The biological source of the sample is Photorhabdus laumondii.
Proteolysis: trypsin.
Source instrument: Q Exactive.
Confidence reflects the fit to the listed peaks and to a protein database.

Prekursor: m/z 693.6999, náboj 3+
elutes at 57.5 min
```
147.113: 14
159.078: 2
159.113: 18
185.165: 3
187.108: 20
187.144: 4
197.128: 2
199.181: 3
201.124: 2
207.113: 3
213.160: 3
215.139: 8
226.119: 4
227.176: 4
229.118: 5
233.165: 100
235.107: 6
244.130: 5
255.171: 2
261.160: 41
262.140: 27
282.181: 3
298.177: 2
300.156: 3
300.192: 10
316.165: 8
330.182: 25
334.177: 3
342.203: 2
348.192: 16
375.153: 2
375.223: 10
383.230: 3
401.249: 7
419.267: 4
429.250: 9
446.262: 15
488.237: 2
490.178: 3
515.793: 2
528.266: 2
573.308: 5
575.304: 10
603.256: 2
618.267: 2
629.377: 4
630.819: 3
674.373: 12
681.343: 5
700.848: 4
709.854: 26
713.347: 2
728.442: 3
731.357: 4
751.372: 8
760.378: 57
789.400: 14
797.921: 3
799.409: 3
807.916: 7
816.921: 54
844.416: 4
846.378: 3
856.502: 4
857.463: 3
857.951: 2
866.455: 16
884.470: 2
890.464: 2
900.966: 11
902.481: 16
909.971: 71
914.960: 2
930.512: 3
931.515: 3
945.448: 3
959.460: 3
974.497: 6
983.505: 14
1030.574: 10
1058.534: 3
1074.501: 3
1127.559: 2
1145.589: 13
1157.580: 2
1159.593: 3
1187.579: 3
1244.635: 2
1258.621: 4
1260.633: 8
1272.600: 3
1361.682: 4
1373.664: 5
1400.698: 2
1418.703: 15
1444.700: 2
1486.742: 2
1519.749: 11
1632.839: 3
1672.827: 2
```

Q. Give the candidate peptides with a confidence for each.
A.
1) LFSVLTGTDDKLDVEALDK (confidence 99%)

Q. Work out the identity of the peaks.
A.
147.113 → y1
159.078 → internal TG
159.113 → internal SV-CO
185.165 → internal VL-CO
187.108 → internal SV
187.144 → internal LT-CO
197.128 → internal LT-H2O
201.124 → internal LD-CO
207.113 → internal FS-CO
213.160 → internal VL
215.139 → internal LT
229.118 → internal LD
233.165 → a2
235.107 → internal FS
244.130 → y2-H2O
261.160 → b2
262.140 → y2
282.181 → internal SVL-H2O
300.156 → internal VEA
300.192 → internal SVL
316.165 → internal FSV-H2O
330.182 → b3-H2O
334.177 → internal FSV
348.192 → b3
375.153 → internal TGTD
375.223 → y3
429.250 → b4-H2O
446.262 → y4
515.793 → y9²⁺
573.308 → y10²⁺
575.304 → y5
630.819 → y11²⁺
674.373 → y6
681.343 → y12²⁺
700.848 → y13-H2O²⁺
709.854 → y13²⁺
751.372 → y14-H2O²⁺
760.378 → y14²⁺
789.400 → y7
807.916 → y15-H2O²⁺
816.921 → y15²⁺
866.455 → y16²⁺
884.470 → y8-H2O
900.966 → b17-NH3²⁺
902.481 → y8
909.971 → y17²⁺
974.497 → y18-H2O²⁺
983.505 → y18²⁺
1030.574 → y9
1159.593 → b11-H2O
1260.633 → y11
1361.682 → y12
1400.698 → y13-H2O
1418.703 → y13
1519.749 → y14
1632.839 → y15